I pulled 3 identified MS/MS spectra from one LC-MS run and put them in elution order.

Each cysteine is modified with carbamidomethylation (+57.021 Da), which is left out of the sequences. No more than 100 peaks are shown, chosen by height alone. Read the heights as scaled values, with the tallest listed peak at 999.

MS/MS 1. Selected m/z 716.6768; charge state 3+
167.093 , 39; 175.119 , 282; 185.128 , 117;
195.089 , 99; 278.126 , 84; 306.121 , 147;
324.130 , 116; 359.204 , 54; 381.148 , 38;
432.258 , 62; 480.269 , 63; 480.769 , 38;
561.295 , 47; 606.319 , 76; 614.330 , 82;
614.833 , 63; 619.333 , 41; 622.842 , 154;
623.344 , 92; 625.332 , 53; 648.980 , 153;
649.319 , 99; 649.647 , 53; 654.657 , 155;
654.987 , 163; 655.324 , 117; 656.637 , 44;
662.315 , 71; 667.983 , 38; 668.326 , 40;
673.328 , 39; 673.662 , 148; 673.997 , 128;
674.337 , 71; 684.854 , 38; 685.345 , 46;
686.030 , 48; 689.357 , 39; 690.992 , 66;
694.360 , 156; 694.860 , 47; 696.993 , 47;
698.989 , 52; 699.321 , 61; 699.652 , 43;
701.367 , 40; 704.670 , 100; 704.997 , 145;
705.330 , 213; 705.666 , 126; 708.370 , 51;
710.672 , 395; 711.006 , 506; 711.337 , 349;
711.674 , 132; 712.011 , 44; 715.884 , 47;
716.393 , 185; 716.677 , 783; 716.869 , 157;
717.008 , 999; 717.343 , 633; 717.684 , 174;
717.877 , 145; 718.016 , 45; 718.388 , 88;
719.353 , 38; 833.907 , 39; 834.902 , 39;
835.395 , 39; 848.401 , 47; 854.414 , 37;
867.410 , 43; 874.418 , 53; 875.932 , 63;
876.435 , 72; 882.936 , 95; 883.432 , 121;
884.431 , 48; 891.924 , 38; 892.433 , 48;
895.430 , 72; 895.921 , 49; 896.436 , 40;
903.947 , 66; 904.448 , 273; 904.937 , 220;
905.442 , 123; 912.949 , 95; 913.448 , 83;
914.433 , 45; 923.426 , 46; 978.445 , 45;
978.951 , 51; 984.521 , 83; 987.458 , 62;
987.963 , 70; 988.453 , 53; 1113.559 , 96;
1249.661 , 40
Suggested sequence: EGHGSSSFDRELEREKER, probability 0.99
Modified residues: none; Chemical formula: C87H138N30O34; Explained intensity: 59%; From protein: Pre-mRNA-splicing factor 38B (PRPF38B, Q5VTL8); Order not fixed by the main ion series: S5-D9, R10-E11, L12-E13, K16-E17
Annotation: prec^3+i = 717.008, prec^3 = 716.677, prec^3+2i = 717.343, prec-H2O^3+i = 711.006, prec-H2O^3 = 710.672, prec-H2O^3+2i = 711.337, y(1) = 175.119, y(15)-NH3^2 = 904.448, y(16)^3+i = 654.987, y(16)^3 = 654.657, y(9)^2 = 622.842, y(17)^3 = 673.662, b(3)-H2O = 306.121, prec-H2O^3+3i = 711.674, y(17)^3+i = 673.997, y(16)^3+2i = 655.324, b(3) = 324.130, y(15)^2 = 912.949, y(9)^2+i = 623.344, y(15)^2+i = 913.448, y(9)-NH3^2 = 614.330, y(14)-NH3^2+i = 876.435, y(17)^3+2i = 674.337, b(17)^2+i = 987.963, y(15)-H2O^2 = 903.947, y(9)-NH3^2+i = 614.833, y(14)-NH3^2 = 875.932, y(7)^2 = 480.269, y(3) = 432.258, b(17)^2 = 987.458, y(5)^2 = 359.204, b(17)-H2O^2+i = 978.951, y(4) = 561.295, b(16)-NH3^2 = 914.433, b(17)-H2O^2 = 978.445, y(7)^2+i = 480.769, b(4) = 381.148

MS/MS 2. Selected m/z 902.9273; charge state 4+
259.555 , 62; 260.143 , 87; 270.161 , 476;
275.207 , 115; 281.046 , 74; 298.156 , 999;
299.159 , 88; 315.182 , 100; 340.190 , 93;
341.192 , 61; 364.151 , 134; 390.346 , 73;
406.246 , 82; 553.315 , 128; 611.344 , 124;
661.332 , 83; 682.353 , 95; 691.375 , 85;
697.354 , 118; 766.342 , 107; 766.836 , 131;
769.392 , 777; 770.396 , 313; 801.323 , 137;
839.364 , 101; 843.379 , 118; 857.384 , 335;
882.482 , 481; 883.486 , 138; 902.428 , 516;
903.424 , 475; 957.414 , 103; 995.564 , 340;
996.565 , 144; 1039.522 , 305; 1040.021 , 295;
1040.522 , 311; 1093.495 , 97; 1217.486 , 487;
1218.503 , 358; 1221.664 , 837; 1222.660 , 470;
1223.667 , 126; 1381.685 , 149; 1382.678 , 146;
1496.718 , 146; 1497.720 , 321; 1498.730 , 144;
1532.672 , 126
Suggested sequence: WKGFSEEHNTWEPEKNLDCPELISEFMKK, probability 0.90
Modified residues: only the fixed ones; Chemical formula: C162H238N40O50S2; Explained intensity: 62%; From protein: Chromobox protein homolog 5 (CBX5, P45973); Order not fixed by the main ion series: W1-K2, G3-F4, S5-E12, P13-L17, P20-E21
Annotation: b(2)-NH3 = 298.156, y(10) = 1221.664, y(6) = 769.392, y(7) = 882.482, y(10)+i = 1222.660, y(8) = 995.564, y(6)+i = 770.396, y(17)^2+2i = 1040.522, y(17)^2 = 1039.522, y(17)^2+i = 1040.021, y(11) = 1381.685, y(11)+i = 1382.678, y(12) = 1496.718, y(8)+i = 996.565, y(7)+i = 883.486, internal-FSE = 364.151, y(4) = 553.315, y(10)+2i = 1223.667, y(10)^2 = 611.344, internal-PEKNLD = 697.354, y(2) = 275.207, b(12)^2 = 766.342, b(2) = 315.182, y(5) = 682.353, internal-PEL = 340.190, b(2)-NH3+i = 299.159, b(4)^2 = 260.143, y(3) = 406.246

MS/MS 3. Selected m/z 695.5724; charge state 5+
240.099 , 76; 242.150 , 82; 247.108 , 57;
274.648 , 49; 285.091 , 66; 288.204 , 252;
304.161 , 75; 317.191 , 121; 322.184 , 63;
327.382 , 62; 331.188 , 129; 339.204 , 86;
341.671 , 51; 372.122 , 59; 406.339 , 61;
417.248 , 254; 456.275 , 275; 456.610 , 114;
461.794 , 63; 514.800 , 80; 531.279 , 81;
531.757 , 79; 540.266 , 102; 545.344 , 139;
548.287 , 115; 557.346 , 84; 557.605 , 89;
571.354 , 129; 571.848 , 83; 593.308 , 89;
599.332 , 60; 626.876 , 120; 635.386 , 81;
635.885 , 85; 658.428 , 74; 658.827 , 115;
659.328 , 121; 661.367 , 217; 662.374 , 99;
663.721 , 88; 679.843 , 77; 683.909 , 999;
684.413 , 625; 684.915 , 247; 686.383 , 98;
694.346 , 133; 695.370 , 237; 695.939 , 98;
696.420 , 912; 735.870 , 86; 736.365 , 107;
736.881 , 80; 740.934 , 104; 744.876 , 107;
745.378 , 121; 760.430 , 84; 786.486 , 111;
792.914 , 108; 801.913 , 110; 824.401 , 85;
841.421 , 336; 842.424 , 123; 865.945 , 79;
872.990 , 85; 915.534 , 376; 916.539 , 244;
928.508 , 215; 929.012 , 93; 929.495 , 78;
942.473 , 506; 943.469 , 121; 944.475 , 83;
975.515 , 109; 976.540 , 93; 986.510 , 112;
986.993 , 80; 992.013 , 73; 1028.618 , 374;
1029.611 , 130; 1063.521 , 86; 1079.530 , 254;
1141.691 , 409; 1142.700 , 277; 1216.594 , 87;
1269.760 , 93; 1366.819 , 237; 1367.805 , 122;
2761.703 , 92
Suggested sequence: KKTQAEIEQEMATLQYTNPQLLEQLKIER, probability 0.99
Modified residues: none; Chemical formula: C151H253N41O50S; Explained intensity: 52%; From protein: pre-mRNA 3' end processing protein WDR33 (WDR33, Q9C0J8); Order not fixed by the main ion series: K1-A5, I7-E8, Q9-E10, A12-T13, L14-Q15, Y16-T17, E28-R29
Annotation: y(11)^2 = 683.909, y(11)^2+i = 684.413, y(9) = 1141.691, y(7) = 915.534, y(8) = 1028.618, y(9)+i = 1142.700, y(11)^3 = 456.275, y(3) = 417.248, y(11)^2+2i = 684.915, y(7)+i = 916.539, y(11) = 1366.819, b(8) = 928.508, y(4) = 545.344, y(9)^2 = 571.354, b(11)^2+i = 659.328, b(13)^2+i = 745.378, y(10)-NH3^2 = 626.876, b(11)^2 = 658.827, y(11)^3+i = 456.610, y(6) = 786.486, b(14)-NH3^2 = 792.914, b(13)-NH3^2 = 736.365, b(13)^2 = 744.876, y(12)^2 = 740.934, b(6) = 686.383, y(10) = 1269.760, b(10)^2 = 593.308, b(13)-H2O^2 = 735.870, internal-PQL = 339.204, y(14)^2 = 872.990, y(10)^2+i = 635.885, b(5) = 557.346, internal-LQ = 242.150, y(10)^2 = 635.386, y(8)^2 = 514.800, y(2) = 304.161, y(5) = 658.428

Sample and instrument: The sample was obtained from Homo sapiens. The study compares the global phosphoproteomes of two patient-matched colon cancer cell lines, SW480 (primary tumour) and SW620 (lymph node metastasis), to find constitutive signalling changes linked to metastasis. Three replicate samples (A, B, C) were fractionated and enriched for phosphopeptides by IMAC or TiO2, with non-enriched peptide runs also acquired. Sample conditions: material: cultured colon cancer cells; method: Q Exactive LC-MS/MS. Proteolysis was carried out with trypsin. Fragmentation | HCD.